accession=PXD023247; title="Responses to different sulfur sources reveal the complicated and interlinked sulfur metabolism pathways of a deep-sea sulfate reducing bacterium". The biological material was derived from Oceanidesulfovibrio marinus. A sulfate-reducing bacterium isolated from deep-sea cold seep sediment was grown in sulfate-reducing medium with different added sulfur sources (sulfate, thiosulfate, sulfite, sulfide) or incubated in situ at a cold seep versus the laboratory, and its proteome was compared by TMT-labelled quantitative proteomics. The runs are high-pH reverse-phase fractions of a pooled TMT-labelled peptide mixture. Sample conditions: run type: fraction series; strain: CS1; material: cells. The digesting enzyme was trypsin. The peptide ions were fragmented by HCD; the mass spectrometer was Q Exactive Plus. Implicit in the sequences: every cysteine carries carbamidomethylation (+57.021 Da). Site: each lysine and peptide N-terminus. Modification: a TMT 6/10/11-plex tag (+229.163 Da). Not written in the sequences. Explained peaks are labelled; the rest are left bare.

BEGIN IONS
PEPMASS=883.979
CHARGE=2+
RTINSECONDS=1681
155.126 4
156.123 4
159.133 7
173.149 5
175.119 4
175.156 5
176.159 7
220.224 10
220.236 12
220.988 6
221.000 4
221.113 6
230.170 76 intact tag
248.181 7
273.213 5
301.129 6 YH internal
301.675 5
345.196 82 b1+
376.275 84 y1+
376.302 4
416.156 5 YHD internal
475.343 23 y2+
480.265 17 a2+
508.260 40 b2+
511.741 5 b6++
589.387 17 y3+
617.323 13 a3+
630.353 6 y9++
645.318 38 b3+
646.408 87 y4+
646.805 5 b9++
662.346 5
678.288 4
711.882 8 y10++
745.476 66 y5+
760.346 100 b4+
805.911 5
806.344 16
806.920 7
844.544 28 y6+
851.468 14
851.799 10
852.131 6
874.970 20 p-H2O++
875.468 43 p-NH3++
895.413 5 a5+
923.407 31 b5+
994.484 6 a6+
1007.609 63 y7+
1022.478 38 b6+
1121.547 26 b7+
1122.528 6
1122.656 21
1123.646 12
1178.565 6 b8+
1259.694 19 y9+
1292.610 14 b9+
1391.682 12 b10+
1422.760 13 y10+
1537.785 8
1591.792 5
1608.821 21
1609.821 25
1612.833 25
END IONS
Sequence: DYHDYVVGNVK
Estimated probability: 0.99
Modifications: only the fixed ones; Molecular formula: C75[13C]8H125N17[15N]2O23; Monoisotopic mass: 1765.9405 Da; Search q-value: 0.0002; Order taken from the database: none